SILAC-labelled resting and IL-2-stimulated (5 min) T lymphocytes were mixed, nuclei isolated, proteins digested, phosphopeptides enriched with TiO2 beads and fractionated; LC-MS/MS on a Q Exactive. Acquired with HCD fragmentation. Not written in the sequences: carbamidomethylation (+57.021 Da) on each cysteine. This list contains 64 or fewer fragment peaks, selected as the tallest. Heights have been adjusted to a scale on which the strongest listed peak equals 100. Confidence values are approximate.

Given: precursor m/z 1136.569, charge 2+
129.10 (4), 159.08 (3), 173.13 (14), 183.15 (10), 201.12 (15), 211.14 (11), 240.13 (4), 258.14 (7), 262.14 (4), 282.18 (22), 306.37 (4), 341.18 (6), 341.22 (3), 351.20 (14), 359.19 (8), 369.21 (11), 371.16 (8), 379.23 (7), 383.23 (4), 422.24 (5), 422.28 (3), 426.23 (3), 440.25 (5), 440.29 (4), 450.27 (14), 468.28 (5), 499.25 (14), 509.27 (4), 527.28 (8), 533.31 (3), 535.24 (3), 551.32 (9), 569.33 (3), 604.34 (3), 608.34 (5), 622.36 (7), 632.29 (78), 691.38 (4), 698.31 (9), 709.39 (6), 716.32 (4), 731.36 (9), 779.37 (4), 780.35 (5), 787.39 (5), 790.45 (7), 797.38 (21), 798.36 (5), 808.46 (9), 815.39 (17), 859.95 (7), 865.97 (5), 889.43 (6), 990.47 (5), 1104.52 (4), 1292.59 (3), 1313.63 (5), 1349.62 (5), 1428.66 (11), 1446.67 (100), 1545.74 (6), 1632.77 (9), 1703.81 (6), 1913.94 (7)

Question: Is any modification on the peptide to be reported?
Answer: None.

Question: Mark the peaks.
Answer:
y2+ +KD	262.14
y5+ +GSE	535.24
y6+ +P	632.29
y7+ +V	731.36
y9+ +GT	889.43
y10+ +T	990.47
y11+ +N	1104.52
y13+ +ST	1292.59
y14+ +G	1349.62
y15+ +P	1446.67
y16+ +V	1545.74
y17+ +S	1632.77
y18+ +A	1703.81
y20+ +PI	1913.94
b2+ +TV	201.12
b3+ +G	258.14
b4+ +T	359.19
b6+ +PI	569.33
y15-H2O+	1428.66
b3-H2O+	240.13
b4-H2O+	341.18
b6-H2O+	551.32
b7-H2O+	622.36
b8-H2O+	709.39
b9-H2O+	808.46
a2+	173.13
internal-GT	159.08
internal-PI-CO	183.15
internal-PI	211.14
internal-PIA	282.18
internal-GTPI	369.21
internal-PGSE	371.16
internal-TPIA	383.23
internal-PIASV	468.28
internal-PGSEK	499.25

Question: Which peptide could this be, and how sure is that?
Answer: TVGTPIASVPGSTNTGTVPGSEKD - 99%

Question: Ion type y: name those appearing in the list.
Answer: y2, y5, y6, y7, y9, y10, y11, y13, y14, y15, y16, y17, y18 and y20.